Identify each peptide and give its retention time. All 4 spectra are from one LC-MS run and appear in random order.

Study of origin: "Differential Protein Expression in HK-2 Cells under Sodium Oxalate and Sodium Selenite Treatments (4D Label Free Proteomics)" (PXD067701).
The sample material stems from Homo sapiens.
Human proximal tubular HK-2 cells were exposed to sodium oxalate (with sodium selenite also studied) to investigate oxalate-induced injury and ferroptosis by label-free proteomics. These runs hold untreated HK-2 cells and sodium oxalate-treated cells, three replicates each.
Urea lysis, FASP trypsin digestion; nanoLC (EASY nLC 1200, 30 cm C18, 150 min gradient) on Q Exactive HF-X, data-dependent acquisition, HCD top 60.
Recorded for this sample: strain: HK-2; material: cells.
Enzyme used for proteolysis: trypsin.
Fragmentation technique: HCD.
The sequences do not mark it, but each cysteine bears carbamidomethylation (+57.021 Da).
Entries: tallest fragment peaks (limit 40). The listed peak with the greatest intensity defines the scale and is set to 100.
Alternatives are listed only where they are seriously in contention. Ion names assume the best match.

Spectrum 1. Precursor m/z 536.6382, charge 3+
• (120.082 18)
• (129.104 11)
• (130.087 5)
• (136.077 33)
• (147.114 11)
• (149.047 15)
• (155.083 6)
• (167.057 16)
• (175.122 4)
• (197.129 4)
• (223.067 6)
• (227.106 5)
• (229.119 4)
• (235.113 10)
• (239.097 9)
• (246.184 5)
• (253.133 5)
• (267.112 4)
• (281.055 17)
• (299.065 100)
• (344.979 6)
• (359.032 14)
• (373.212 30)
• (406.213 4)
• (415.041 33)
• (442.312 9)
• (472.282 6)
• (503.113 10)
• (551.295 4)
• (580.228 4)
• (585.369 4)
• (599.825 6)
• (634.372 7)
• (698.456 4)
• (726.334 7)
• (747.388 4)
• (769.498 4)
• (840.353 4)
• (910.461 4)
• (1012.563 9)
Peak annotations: 147.114 = y1 +K, 373.212 = y3 +PE, 472.282 = y4 +V, 585.369 = y5 +L, 698.456 = y6 +L, 769.498 = y7 +A, 235.113 = b4²⁺, 726.334 = b6 +EQ, 910.461 = b8 +IA, 129.104 = y1-H2O, 130.087 = y1-NH3, 136.077 = Y immonium
Hits: {"YPAHEQIALLVPEK": "99%"}
tR = 47.2 min

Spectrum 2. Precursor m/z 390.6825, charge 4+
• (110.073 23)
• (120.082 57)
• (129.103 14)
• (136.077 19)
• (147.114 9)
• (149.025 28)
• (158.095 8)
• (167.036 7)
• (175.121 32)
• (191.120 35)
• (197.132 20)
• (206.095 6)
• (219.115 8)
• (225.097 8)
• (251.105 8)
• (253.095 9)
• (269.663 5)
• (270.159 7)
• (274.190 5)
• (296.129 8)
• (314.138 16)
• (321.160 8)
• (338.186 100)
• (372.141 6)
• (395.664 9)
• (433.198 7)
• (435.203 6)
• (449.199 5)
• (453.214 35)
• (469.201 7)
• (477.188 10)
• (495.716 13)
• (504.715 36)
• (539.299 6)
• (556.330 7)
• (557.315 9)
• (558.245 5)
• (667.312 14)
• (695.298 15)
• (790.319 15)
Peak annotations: 175.121 = y1 +R, 338.186 = y2 +Y, 453.214 = y3 +D, 667.312 = y5 +DV, 219.115 = b2 +AF, 695.298 = b6, 504.715 = b9²⁺ +PTD, 158.095 = y1-NH3, 321.160 = y2-NH3, 435.203 = y3-H2O, 495.716 = b9-H2O²⁺, 191.120 = a2, 253.095 = internal-HD, 296.129 = internal-PTD-H2O, 314.138 = internal-PTD, 477.188 = internal-SHDH, 110.073 = H immonium, 120.082 = F immonium, 136.077 = Y immonium
Hits: {"AFSHDHPTDVDYR": "99%"}
tR = 16.5 min

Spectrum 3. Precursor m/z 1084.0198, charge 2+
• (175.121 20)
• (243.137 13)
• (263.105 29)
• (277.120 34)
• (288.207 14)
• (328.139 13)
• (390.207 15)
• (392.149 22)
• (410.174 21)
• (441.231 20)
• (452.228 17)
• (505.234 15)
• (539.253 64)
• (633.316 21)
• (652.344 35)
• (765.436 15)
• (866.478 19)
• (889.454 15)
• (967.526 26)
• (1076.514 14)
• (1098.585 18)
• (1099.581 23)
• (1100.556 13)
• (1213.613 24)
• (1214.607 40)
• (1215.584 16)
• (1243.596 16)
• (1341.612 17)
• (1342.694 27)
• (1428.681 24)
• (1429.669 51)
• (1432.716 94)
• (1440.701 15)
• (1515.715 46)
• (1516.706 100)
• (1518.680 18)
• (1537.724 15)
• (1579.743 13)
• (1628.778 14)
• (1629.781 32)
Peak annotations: 175.121 = y1 +R, 452.228 = y3 +YN, 539.253 = y4 +S, 652.344 = y5 +L, 765.436 = y6 +L, 866.478 = y7 +T, 967.526 = y8 +T, 1098.585 = y9 +M, 1213.613 = y10 +D, 1428.681 = y12 +SQ, 1515.715 = y13 +S, 263.105 = b2 +FD, 410.174 = b3 +F, 1628.778 = b14, 390.207 = internal-FEL, 392.149 = internal-DFE, 505.234 = internal-DFEL, 1099.581 = y9 M+1
Hits: {"FDFELSSQDMTTLLSYNR": "99%"}
tR = 135.5 min

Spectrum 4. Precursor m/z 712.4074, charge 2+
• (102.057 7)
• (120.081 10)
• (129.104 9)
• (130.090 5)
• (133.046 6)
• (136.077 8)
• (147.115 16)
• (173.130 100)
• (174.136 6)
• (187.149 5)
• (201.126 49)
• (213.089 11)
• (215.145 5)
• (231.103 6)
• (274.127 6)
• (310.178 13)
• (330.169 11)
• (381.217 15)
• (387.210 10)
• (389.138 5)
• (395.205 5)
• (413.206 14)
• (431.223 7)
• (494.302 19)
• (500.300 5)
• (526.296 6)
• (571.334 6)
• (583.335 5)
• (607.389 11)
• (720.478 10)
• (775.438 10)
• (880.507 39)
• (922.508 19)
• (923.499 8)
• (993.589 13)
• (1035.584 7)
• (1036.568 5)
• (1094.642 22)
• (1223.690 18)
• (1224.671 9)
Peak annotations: 147.115 = y1 +K, 310.178 = y2 +Y, 381.217 = y3 +A, 494.302 = y4 +L, 607.389 = y5 +L, 720.478 = y6 +L, 880.507 = y7 +C, 993.589 = y8 +I, 1094.642 = y9 +T, 1223.690 = y10 +E, 201.126 = b2 +SL, 330.169 = b3 +E, 431.223 = b4 +T, 129.104 = y1-H2O, 130.090 = y1-NH3, 413.206 = b4-H2O, 526.296 = b5-H2O, 173.130 = a2, 274.127 = internal-IC, 387.210 = internal-ICL, 102.057 = E immonium, 133.046 = C(cam) immonium, 136.077 = Y immonium, 174.136 = a2 M+1
Hits: {"SLETICLLLAYK": "99%"}
tR = 122.9 min